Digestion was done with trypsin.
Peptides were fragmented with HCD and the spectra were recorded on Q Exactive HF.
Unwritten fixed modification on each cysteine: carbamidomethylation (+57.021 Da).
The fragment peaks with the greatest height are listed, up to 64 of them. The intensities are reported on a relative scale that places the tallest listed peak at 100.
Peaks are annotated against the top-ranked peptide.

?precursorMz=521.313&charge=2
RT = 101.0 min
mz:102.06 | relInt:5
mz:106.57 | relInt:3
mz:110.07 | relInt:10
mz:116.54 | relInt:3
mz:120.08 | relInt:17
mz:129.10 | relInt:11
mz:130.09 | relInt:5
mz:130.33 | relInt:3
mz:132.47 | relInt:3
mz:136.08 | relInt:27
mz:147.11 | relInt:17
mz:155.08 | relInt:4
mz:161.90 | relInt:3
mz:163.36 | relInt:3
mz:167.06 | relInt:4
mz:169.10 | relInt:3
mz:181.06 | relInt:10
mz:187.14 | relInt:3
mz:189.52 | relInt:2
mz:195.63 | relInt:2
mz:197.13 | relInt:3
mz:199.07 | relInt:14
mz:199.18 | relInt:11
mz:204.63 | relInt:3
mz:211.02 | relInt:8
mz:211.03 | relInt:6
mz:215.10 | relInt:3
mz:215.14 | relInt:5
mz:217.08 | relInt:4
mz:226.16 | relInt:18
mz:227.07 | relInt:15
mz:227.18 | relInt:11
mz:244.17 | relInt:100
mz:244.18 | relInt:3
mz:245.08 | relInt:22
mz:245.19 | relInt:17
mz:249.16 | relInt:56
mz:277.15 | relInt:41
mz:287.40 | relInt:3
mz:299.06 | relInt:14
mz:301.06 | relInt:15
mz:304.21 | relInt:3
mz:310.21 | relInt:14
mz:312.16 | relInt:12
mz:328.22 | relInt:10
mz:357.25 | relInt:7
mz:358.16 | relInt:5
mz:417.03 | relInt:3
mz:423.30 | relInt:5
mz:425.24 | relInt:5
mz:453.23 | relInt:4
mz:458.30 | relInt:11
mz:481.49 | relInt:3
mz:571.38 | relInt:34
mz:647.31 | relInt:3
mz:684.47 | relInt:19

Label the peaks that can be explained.
* 147.11 = y1 +K
* 244.17 = y2 +P
* 357.25 = y3 +L
* 458.30 = y4 +T
* 571.38 = y5 +L
* 684.47 = y6 +I
* 245.08 = b2 +ED
* 358.16 = b3 +I
* 129.10 = y1-H2O
* 130.09 = y1-NH3
* 226.16 = y2-H2O
* 227.07 = b2-H2O
* 453.23 = b4-H2O
* 102.06 = a1
* 217.08 = a2
* 310.21 = internal ILT-H2O
* 328.22 = internal ILT

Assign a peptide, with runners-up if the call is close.
EDIILTLPK (99%)

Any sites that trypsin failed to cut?
Missed cleavages: none.

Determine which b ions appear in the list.
b2 and b3.

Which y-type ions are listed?
y1, y2, y3, y4, y5 and y6.